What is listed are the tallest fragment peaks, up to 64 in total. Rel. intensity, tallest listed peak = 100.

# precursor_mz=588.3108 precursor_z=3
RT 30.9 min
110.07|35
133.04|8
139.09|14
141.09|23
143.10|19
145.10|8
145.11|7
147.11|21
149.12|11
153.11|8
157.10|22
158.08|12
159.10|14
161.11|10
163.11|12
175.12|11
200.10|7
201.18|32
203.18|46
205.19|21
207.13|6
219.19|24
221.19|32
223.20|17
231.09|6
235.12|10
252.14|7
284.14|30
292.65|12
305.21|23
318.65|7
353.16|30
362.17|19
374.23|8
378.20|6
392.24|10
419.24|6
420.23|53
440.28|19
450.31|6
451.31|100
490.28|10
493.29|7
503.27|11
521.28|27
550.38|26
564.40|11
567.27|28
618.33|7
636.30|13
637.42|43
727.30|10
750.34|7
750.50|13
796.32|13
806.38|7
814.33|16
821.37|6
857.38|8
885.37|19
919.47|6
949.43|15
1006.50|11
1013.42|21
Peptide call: [iTRAQ8plex]-DM[Oxidation]C[Carbamidomethyl]SAQLSVK[iTRAQ8plex] (confidence 0.99)
Modifications: an iTRAQ 8-plex tag on the N-terminus, oxidation on M2, carbamidomethylation on C3 and an iTRAQ 8-plex tag on K10
Molecular formula: C59[13C]14H127N19[15N]2O24S2
Theoretical neutral mass: 1761.9215 Da
Matched intensity: 39%
Cleavages seen: 9 of 9
Precursor neutral mass: 1761.911 Da
Annotated peaks: {"imm C(cam)": 133.04, "tag ion": 305.21, "a1+": 392.24, "b1+": 420.23, "y1+": 451.31, "b2-CH4SO+": 503.27, "y2+": 550.38, "b2+": 567.27, "y3+": 637.42, "b3+": 727.30, "b4-CH4SO+": 750.34, "y4+": 750.50, "b4-H2O+": 796.32, "b4+": 814.33, "b5-CH4SO+": 821.37, "a5+": 857.38, "b5+": 885.37, "b6-CH4SO+": 949.43, "b6+": 1013.42}

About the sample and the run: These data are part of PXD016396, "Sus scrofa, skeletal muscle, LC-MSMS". Sample from Sus scrofa domesticus. Experimental condition: run type: fraction series; strain: Duroc x Landrace x Large White crossbred; material: longissimus dorsi skeletal muscle; multiplexed diets: control (1.31% lysine), lysine deficiency (0.83% lysine), lysine rescue, pooled reference; fraction: 10. Enzyme: trypsin. Run on Orbitrap Fusion, fragmented with HCD.